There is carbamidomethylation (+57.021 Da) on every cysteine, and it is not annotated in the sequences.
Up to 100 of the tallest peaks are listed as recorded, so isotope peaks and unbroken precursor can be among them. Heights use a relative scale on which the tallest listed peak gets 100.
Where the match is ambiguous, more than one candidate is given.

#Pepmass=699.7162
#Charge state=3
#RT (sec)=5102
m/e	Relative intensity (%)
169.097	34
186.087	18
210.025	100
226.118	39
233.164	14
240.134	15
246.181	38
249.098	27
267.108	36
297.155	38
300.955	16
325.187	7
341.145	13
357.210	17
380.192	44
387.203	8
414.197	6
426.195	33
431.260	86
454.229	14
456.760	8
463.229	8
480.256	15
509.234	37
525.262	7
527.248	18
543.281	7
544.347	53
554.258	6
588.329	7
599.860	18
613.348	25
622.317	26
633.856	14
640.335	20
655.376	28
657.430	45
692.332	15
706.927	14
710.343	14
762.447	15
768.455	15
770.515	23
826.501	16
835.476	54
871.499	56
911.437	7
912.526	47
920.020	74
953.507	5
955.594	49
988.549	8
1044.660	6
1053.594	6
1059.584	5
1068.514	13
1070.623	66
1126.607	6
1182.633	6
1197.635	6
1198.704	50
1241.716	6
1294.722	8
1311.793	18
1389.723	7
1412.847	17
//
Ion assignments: y2 at 246.181, y4 at 431.260, y5 at 544.347, y6 at 657.430, y7 at 770.515, y9 at 955.594, y10 at 1070.623, y11 at 1198.704, y11^2+ at 599.860, y12 at 1311.793, y13 at 1412.847, y13^2+ at 706.927, y16^2+ at 835.476, y18^3+ at 613.348, y3-NH3 at 357.210, y10-NH3 at 1053.594, y14-H2O^2+ at 762.447, int(PAG) at 226.118, int(PAGA) at 297.155, int(DGQL) at 414.197, int(PAGAE) at 426.195, int(PAGAET) at 527.248
Potential peptides:
1. AGMPAGAETIKDGQLLIGQVK [confident]
Molecular formula: C91H157N25O29S; Share of listed intensity explained: 46%; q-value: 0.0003; Order taken from the database: A1-M3, P4-A5, G6-E8, G13-Q14, G18-Q19, V20-K21

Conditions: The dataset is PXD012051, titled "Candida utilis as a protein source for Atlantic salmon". Sample source (organism): Salmo salar. Sample conditions: material: blood plasma. The protease here was trypsin. The mass spectrometer used for acquisition was Q Exactive.